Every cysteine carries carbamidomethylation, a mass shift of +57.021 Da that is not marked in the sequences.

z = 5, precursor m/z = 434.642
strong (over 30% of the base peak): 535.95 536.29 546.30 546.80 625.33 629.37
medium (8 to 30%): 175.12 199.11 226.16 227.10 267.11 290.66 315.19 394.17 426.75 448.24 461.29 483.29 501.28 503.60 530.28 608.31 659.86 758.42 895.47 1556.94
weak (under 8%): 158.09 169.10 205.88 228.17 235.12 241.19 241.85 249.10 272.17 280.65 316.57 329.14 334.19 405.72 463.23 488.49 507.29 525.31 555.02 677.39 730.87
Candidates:
  VKPKDGINPEPVHEPATGRK - fairly confident, 90%
Mods: none; Chemical formula: C95H157N29O29; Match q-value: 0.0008; Species: Salmo salar; Precursor neutral mass: 2168.174 Da; Residues the ladder does not order: V1-K2, P3-N8, P9-E10, P11-V12, P15-A16, T17-K20
Fragment ions: y6 = 629.37 | y10 2+ M+1 = 546.80 | PKDGIN internal = 625.33 | y10 2+ = 546.30 | y7 = 758.42 | y8 2+ = 448.24 | y4 = 461.29 | y8 = 895.47 | y6 2+ = 315.19 | b8 2+ = 426.75 | EPVH internal = 463.23 | b2 = 228.17 | PVH internal = 334.19

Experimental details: The sample under study is from Salmo salar. The study tested how diets with graded levels of black soldier fly larvae meal or paste, replacing part of the protein of a fishmeal and plant protein control diet, affect gut health, immune response and the skin mucus proteome of pre-smolt Atlantic salmon. Seven diets (two controls, three larvae meal levels, two larvae paste levels) were fed to triplicate tanks for seven weeks, and skin mucus from three fish per diet was analysed by label-free proteomics. Recorded for this sample: material: skin mucus; time: 7 weeks of feeding. The enzyme used for digestion was trypsin. Fragment spectra were generated by HCD and measured on Q Exactive.